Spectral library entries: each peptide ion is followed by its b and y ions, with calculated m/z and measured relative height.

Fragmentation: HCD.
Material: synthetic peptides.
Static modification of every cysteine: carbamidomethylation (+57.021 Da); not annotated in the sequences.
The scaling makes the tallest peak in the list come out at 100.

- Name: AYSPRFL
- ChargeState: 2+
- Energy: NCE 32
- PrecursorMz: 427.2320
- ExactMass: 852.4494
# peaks
[132.102,1%] "y(1)"
[235.108,15%] "b(2)"
[266.666,6%] "y(4)++"
[279.170,1%] "y(2)"
[310.182,2%] "y(5)++"
[322.140,2%] "b(3)"
[435.271,5%] "y(3)"
[532.324,44%] "y(4)"
[619.356,100%] "y(5)"
[782.420,8%] "y(6)"

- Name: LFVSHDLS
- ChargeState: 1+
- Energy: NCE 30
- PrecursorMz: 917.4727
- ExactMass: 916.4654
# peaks
[261.160,31%] "b(2)"
[360.228,7%] "b(3)"
[447.260,4%] "b(4)"
[471.220,54%] "y(4)"
[558.252,42%] "y(5)"
[584.319,15%] "b(5)"
[657.320,16%] "y(6)"
[699.346,100%] "b(6)"
[804.389,5%] "y(7)"
[812.430,35%] "b(7)"

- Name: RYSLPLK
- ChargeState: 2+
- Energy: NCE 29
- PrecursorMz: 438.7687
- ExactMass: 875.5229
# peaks
[147.113,41%] "y(1)"
[260.197,3%] "y(2)"
[260.648,2%] "b(4)++"
[309.174,5%] "b(5)++"
[357.250,11%] "y(3)"
[407.204,7%] "b(3)"
[520.288,100%] "b(4)"
[617.341,4%] "b(5)"
[730.425,45%] "b(6)"

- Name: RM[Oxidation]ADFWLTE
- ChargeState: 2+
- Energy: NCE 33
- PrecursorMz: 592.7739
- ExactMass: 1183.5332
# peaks
[148.060,40%] "y(1)"
[249.108,100%] "y(2)"
[362.192,4%] "y(3)"
[412.181,11%] "b(6)++"
[490.208,24%] "b(4)"
[519.247,6%] "b(8)++"
[637.276,51%] "b(5)"
[823.356,93%] "b(6)"
[936.440,46%] "b(7)"
[1037.487,9%] "b(8)"

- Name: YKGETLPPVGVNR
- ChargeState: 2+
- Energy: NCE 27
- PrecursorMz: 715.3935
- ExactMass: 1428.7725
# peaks
[175.119,2%] "y(1)"
[289.162,1%] "y(2)"
[292.166,17%] "b(2)"
[349.187,2%] "b(3)"
[369.716,1%] "y(7)++"
[445.252,4%] "y(4)"
[478.230,6%] "b(4)"
[579.277,4%] "b(5)"
[633.862,11%] "y(12)++"
[641.373,6%] "y(6)"
[692.361,35%] "b(6)"
[738.426,100%] "y(7)"
[789.414,2%] "b(7)"
[851.510,12%] "y(8)"
[952.557,15%] "y(9)"
[985.535,2%] "b(9)"
[1081.600,3%] "y(10)"
[1138.621,40%] "y(11)"

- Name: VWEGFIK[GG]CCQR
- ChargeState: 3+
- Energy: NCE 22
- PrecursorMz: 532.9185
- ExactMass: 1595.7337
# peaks
[175.119,3%] "y(1)"
[286.155,34%] "b(2)"
[303.178,2%] "y(2)"
[312.123,1%] "y(4)++"
[415.198,5%] "b(3)"
[433.192,11%] "y(5)++"
[463.208,5%] "y(3)"
[487.758,1%] "b(7)++"
[489.734,8%] "y(6)++"
[563.268,5%] "y(7)++"
[591.779,29%] "y(8)++"
[619.287,4%] "b(5)"
[623.239,18%] "y(4)"
[647.789,19%] "b(9)++"
[656.300,100%] "y(9)++"
[732.372,3%] "b(6)"
[749.340,51%] "y(10)++"
[865.377,9%] "y(5)"
[978.461,2%] "y(6)"

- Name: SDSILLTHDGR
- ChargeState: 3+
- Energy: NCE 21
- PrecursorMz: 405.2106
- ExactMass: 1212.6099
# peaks
[203.066,41%] "b(2)"
[232.140,9%] "y(2)"
[242.617,4%] "y(4)++"
[290.098,9%] "b(3)"
[293.141,11%] "y(5)++"
[347.167,5%] "y(3)"
[349.683,20%] "y(6)++"
[403.182,1%] "b(4)"
[406.225,77%] "y(7)++"
[462.767,19%] "y(8)++"
[484.226,10%] "y(4)"
[506.283,100%] "y(9)++"
[563.796,20%] "y(10)++"
[585.274,28%] "y(5)"
[698.358,18%] "y(6)"
[811.442,14%] "y(7)"

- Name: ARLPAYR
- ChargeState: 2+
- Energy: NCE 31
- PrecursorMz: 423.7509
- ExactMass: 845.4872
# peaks
[175.119,57%] "y(1)"
[219.645,2%] "b(4)++"
[228.146,27%] "b(2)"
[253.640,15%] "y(4)++"
[310.182,5%] "y(5)++"
[338.182,4%] "y(2)"
[341.230,14%] "b(3)"
[388.232,6%] "y(6)++"
[409.219,8%] "y(3)"
[438.282,1%] "b(4)"
[506.272,100%] "y(4)"
[509.319,53%] "b(5)"
[619.356,61%] "y(5)"
[672.383,32%] "b(6)"

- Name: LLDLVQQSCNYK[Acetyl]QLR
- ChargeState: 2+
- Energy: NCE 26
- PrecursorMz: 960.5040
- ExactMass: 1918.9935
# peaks
[175.119,12%] "y(1)"
[227.175,8%] "b(2)"
[288.203,13%] "y(2)"
[342.202,63%] "b(3)"
[416.262,19%] "y(3)"
[455.286,31%] "b(4)"
[554.355,20%] "b(5)"
[586.367,18%] "y(4)"
[619.801,2%] "y(9)++"
[682.413,9%] "b(6)"
[683.830,8%] "y(10)++"
[733.364,3%] "y(11)++"
[749.430,13%] "y(5)"
[789.906,4%] "y(12)++"
[810.472,9%] "b(7)"
[847.420,2%] "y(13)++"
[863.473,14%] "y(6)"
[897.504,4%] "b(8)"
[903.962,2%] "y(14)++"
[1023.504,25%] "y(7)"
[1110.536,74%] "y(8)"
[1238.595,64%] "y(9)"
[1334.641,4%] "b(11)"
[1366.653,100%] "y(10)"
[1465.722,25%] "y(11)"
[1578.806,3%] "y(12)"
[1693.833,4%] "y(13)"

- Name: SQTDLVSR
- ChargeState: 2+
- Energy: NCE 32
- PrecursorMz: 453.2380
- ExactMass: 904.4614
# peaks
[175.119,10%] "y(1)"
[216.098,32%] "b(2)"
[262.151,19%] "y(2)"
[317.146,3%] "b(3)"
[361.219,22%] "y(3)"
[474.303,36%] "y(4)"
[589.330,29%] "y(5)"
[690.378,100%] "y(6)"

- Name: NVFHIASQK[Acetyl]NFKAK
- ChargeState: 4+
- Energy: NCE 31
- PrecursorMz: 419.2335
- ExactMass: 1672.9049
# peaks
[147.113,100%] "y(1)"
[214.119,12%] "b(2)"
[218.150,76%] "y(2)"
[304.182,26%] "y(5)++"
[346.245,43%] "y(3)"
[389.235,44%] "y(6)++"
[438.582,43%] "y(11)+++"
[453.264,27%] "y(7)++"
[487.605,53%] "y(12)+++"
[493.313,56%] "y(4)"
[496.780,66%] "y(8)++"
[532.298,66%] "y(9)++"
[588.840,47%] "y(10)++"
[607.356,82%] "y(5)"
[657.370,13%] "y(11)++"
[777.462,40%] "y(6)"
[992.552,23%] "y(8)"
[1063.589,25%] "y(9)"